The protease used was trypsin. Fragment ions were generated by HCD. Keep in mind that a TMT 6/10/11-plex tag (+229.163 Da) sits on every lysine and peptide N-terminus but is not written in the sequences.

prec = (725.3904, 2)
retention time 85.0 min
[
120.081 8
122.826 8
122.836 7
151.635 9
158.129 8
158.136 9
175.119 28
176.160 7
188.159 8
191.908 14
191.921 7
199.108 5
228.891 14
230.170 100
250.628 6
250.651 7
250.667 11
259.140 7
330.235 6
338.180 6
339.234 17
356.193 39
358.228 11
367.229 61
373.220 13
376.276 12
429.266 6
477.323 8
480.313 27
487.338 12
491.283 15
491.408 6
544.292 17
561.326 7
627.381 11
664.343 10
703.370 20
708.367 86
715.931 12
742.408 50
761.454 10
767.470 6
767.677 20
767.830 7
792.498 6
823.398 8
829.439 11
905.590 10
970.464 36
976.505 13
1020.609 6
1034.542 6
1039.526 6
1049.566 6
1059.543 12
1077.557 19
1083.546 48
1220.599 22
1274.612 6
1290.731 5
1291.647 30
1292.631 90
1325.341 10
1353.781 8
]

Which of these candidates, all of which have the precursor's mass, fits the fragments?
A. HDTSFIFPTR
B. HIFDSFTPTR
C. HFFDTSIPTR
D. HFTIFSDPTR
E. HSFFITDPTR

B = HIFDSFTPTR. Match counts for b and y ions: 5 for A, 13 for B, 5 for C, 5 for D and 5 for E.

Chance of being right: 99%
What each peak is: immonium F (120.081) | y1 (175.119) | internal TP (199.108) | whole tag (230.170) | y2-NH3 (259.140) | a1 (339.234) | y3-NH3 (356.193) | b1 (367.229) | y3 (373.220) | b2 (480.313) | b3 (627.381) | y6 (708.367) | b4 (742.408) | y7 (823.398) | b5 (829.439) | y8 (970.464) | b6 (976.505) | a7 (1049.566) | b7-H2O (1059.543) | b7 (1077.557) | y9 (1083.546)
Looks chimeric with: QADLTTLTK (2+), giving y1 (376.276) | b2 (429.266) | y2 (477.323) | b3 (544.292) | y5 (792.498) | y6 (905.590) | y7 (1020.609)